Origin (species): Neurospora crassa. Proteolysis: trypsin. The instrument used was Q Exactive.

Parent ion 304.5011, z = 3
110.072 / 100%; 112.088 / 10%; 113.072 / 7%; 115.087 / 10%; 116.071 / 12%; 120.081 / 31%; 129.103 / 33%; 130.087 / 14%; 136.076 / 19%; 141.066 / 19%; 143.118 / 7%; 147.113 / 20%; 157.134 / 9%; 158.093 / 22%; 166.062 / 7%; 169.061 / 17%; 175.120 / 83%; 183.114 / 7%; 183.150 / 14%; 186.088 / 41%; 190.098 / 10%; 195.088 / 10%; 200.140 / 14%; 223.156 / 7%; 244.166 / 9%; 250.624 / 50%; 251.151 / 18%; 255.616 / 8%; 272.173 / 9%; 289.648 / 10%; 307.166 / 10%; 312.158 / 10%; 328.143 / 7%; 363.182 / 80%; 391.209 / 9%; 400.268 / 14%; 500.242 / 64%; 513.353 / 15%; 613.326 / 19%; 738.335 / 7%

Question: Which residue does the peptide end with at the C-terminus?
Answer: Arginine, i.e. R.

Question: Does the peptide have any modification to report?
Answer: Negative.

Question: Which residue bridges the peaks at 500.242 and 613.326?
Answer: That is a gap of 113.084, so it matches leucine or isoleucine (L/I) (residue mass 113.084).

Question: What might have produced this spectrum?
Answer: IANLHGMR
Match confidence: 0.99

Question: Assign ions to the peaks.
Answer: 175.120 = y1; 363.182 = y3; 500.242 = y4; 250.624 = y4++; 613.326 = y5; 307.166 = y5++; 158.093 = y1-NH3; 157.134 = a2; 186.088 = int(AN); 195.088 = int(HG); 223.156 = int(LH-CO); 251.151 = int(LH); 110.072 = imm H; 112.088 = imm R-NH3

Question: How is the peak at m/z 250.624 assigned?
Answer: m/z 250.624 is identified as y4++, representing the last 4 residues (HGMR), charge 2+.

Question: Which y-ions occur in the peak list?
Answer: y1, y3, y4 and y5.

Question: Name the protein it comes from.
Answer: Mitochondrial division protein 1 (mdv1, Q7S8R5), residues 199 to 206.

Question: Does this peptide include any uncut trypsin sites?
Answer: No missed sites.